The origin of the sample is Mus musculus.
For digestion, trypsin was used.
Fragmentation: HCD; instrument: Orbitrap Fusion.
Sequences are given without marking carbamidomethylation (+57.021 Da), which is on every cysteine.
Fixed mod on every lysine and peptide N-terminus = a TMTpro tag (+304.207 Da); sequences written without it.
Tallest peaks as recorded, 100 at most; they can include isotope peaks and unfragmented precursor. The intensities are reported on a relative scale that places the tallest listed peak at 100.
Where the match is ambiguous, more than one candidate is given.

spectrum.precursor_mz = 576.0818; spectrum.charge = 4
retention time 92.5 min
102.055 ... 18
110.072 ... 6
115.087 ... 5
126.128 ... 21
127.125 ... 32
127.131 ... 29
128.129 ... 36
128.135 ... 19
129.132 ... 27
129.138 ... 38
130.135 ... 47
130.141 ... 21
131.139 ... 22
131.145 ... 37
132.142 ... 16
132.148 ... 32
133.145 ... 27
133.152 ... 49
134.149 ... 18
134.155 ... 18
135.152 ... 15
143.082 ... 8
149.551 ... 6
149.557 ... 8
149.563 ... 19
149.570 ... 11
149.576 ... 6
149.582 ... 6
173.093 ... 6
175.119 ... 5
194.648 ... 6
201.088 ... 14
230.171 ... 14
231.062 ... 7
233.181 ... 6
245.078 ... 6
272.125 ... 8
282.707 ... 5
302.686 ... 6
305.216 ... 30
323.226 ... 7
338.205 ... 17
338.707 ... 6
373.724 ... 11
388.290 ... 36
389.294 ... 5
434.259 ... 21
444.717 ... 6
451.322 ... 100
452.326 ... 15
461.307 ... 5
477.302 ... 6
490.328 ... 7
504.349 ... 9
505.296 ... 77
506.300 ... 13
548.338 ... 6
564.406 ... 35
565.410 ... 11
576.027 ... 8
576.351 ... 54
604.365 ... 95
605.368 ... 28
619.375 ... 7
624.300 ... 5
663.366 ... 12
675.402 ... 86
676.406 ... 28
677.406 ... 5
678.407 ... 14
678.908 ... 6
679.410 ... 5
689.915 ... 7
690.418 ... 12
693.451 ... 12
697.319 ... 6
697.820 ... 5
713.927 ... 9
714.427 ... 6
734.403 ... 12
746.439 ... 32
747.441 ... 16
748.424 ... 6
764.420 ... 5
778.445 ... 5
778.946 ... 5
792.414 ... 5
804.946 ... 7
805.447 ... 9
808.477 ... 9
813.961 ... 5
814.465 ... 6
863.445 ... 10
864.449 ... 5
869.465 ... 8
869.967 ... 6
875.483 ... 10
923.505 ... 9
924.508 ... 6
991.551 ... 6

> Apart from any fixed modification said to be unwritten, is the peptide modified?
None to report.

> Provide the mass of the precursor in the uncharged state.
First m/z − 1.00728, then × 4: 2300.298 Da.

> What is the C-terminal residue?
Lysine (K).

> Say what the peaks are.
102.055 immonium E; 115.087 internal AA-CO; 126.128 tag reporter; 127.125 tag reporter; 127.131 tag reporter; 128.129 tag reporter; 128.135 tag reporter; 129.132 tag reporter; 129.138 tag reporter; 130.135 tag reporter; 130.141 tag reporter; 131.139 tag reporter; 131.145 tag reporter; 132.142 tag reporter; 132.148 tag reporter; 133.145 tag reporter; 133.152 tag reporter; 134.149 tag reporter; 134.155 tag reporter; 135.152 tag reporter; 143.082 internal AA; 173.093 internal AE-CO; 201.088 internal AE; 231.062 internal DD; 245.078 internal DE; 272.125 internal AAE; 282.707 y2++; 305.216 whole tag; 434.259 b1; 451.322 y1; 452.326 y1 isotope; 477.302 a2; 504.349 internal AK; 505.296 b2; 506.300 b2 isotope; 548.338 internal KD; 564.406 y2; 565.410 y2 isotope; 604.365 b3; 605.368 b3 isotope; 619.375 internal AKD; 663.366 internal KDD; 675.402 b4; 676.406 b4 isotope; 677.406 b4 2nd isotope; 678.407 y6++; 678.908 y6++ isotope; 679.410 y6++ 2nd isotope; 689.915 b8++; 693.451 y3; 713.927 y7++; 714.427 y7++ isotope; 734.403 internal AKDD; 746.439 b5; 747.441 b5 isotope; 748.424 internal EAKD; 778.445 y8++; 778.946 y8++ isotope; 792.414 internal KDDE; 804.946 b10++; 805.447 y9-NH3++; 808.477 y4; 813.961 y9++; 814.465 y9++ isotope; 869.465 b11++; 869.967 b11++ isotope; 875.483 b6; 923.505 y5; 924.508 y5 isotope

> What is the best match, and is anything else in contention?
EAVAAEAKDDELK
Chance of being right: 99%
Also possible: -

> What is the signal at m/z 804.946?
That peak, m/z 804.946, is b10++: the first 10 residues (EAVAAEAKDD), charge 2+.

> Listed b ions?
b1, b2, b3, b4, b5, b6, b8, b10 and b11.

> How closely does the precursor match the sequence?
The mass error is -2.8 ppm, as the calculated m/z is 576.0834.